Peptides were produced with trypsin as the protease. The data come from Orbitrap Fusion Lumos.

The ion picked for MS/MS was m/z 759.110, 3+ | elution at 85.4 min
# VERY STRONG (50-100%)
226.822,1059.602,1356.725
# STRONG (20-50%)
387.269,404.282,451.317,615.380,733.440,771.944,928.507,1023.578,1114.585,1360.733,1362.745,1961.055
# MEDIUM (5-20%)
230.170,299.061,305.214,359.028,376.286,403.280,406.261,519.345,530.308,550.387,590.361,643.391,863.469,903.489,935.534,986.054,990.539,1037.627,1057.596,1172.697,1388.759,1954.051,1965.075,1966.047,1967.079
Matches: unidentified
Observed mass: 2274.308 Da